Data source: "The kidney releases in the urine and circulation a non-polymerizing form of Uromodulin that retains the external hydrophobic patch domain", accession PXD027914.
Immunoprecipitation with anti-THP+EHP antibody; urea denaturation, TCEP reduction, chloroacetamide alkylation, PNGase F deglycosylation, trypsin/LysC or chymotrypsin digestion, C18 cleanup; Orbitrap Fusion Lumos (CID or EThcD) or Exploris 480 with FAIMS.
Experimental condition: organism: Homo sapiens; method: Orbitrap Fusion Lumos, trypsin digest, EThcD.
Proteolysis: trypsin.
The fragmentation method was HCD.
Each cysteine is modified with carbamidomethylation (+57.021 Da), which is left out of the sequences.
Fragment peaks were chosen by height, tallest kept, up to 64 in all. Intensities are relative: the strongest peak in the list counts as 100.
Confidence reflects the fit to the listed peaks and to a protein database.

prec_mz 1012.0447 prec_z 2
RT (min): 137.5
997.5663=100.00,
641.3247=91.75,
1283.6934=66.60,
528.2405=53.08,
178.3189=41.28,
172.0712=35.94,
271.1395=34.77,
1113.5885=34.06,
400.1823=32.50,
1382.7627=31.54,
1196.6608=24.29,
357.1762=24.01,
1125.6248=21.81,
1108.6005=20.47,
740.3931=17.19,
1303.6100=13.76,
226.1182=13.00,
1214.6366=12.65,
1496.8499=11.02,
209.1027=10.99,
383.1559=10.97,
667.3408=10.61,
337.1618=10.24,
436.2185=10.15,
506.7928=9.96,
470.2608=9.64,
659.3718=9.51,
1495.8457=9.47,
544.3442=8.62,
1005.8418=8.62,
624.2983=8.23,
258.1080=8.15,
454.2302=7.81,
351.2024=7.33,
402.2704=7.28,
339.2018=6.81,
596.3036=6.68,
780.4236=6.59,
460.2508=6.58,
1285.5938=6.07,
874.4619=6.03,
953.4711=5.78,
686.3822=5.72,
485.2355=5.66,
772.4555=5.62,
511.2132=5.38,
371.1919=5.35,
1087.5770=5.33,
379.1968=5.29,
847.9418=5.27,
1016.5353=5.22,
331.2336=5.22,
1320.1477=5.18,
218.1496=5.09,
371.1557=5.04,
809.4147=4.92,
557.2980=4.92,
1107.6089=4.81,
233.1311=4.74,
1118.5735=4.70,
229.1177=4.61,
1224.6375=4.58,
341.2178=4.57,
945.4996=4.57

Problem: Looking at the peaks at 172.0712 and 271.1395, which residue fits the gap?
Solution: The observed gap, 99.0683, agrees with the residue mass of valine (V), 99.0684.

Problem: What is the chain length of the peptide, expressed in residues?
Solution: It has 19 residues.

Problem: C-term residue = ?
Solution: Lysine (K).

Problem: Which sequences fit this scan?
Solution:
* (carb)-QVEQLVSAQPQIDAAALAK: very likely

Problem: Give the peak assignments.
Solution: 172.0712 -> b1 | 218.1496 -> y2 | 226.1182 -> QP internal | 229.1177 -> VE internal | 258.1080 -> EQ internal | 271.1395 -> b2 | 331.2336 -> y3 | 339.2018 -> PQI internal | 341.2178 -> QLV internal | 357.1762 -> VEQ internal | 371.1919 -> EQL internal | 383.1559 -> b3-NH3 | 400.1823 -> b3 | 402.2704 -> y4 | 454.2302 -> PQID internal | 470.2608 -> VEQL internal | 511.2132 -> b4-NH3 | 528.2405 -> b4 | 544.3442 -> y6 | 596.3036 -> PQIDAA internal | 624.2983 -> b5-NH3 | 641.3247 -> b5 | 659.3718 -> y7 | 740.3931 -> b6 | 772.4555 -> y8 | 809.4147 -> b7-H2O | 997.5663 -> y10 | 1107.6089 -> y11-H2O | 1108.6005 -> y11-NH3 | 1125.6248 -> y11 | 1196.6608 -> y12 | 1283.6934 -> y13 | 1382.7627 -> y14 | 1495.8457 -> y15 | 1496.8499 -> y15 iso1

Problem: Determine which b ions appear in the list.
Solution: b1, b2, b3, b4, b5 and b6.

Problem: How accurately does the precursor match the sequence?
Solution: Theory gives m/z 1012.0446; the error is then +0.1 ppm.